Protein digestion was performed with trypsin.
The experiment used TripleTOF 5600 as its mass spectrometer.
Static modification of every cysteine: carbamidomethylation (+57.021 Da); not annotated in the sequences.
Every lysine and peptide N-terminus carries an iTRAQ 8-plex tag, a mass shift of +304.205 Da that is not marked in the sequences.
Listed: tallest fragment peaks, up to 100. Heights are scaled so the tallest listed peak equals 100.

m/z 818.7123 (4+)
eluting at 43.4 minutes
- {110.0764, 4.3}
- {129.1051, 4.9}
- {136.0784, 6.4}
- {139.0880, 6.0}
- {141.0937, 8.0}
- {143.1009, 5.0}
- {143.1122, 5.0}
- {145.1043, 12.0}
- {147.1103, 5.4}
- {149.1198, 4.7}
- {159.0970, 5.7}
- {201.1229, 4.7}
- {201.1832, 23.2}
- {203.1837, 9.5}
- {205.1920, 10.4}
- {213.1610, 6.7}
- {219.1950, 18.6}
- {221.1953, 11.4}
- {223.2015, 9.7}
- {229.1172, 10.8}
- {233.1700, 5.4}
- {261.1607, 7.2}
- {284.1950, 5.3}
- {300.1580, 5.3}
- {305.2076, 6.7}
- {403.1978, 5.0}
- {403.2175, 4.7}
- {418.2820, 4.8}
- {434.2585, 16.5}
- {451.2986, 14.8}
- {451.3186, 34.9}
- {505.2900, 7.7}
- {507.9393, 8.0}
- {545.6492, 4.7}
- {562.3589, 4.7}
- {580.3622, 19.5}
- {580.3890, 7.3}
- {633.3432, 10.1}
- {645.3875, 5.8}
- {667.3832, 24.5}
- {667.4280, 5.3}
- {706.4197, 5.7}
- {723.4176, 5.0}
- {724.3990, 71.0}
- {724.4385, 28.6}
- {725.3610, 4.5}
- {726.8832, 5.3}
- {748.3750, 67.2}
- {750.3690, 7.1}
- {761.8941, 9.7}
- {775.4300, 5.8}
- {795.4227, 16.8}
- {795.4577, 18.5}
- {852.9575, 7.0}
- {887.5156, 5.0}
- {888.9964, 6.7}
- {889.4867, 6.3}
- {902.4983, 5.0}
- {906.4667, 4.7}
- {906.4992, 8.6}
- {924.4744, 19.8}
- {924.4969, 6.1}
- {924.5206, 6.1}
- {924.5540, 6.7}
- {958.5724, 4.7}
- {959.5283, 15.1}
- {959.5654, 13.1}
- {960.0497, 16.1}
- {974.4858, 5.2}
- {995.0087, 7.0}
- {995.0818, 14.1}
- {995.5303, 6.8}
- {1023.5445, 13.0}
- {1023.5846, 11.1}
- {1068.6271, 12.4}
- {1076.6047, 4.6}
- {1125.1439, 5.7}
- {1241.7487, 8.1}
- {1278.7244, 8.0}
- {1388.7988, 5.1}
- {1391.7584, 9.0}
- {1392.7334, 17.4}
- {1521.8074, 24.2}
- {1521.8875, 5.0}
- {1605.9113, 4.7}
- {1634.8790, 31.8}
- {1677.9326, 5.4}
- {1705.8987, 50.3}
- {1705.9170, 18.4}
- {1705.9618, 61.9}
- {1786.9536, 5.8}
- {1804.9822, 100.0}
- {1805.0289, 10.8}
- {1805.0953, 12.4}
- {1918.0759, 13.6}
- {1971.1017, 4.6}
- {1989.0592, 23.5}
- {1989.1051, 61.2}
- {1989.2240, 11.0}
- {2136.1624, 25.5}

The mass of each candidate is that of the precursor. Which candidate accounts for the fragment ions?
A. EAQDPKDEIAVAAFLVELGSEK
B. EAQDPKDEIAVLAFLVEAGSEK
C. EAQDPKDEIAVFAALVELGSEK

B: EAQDPKDEIAVLAFLVEAGSEK. The counts of b and y ions that match are 12 for A, 20 for B and 12 for C.

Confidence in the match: very strong, 99%
Identified fragments: 201.1229: int(VE-CO), 213.1610: int(VL), 229.1172: int(VE), 261.1607: int(FL), 284.1950: int(IAV), 434.2585: b1, 451.3186: y1, 505.2900: b2, 562.3589: y2-H2O, 580.3622: y2, 633.3432: b3, 645.3875: int(DPK), 667.3832: y3, 748.3750: b4, 775.4300: y12-NH3(2+), 795.4577: y5, 887.5156: int(PKDEI), 906.4992: y6-H2O, 924.4969: y6, 959.5283: b12(2+), 1023.5445: y7, 1125.1439: b15(2+), 1392.7334: b7, 1521.8074: b8, 1634.8790: b9, 1705.9170: b10, 1786.9536: b11-H2O, 1804.9822: b11, 1918.0759: b12, 1971.1017: b13-H2O, 1989.1051: b13, 2136.1624: b14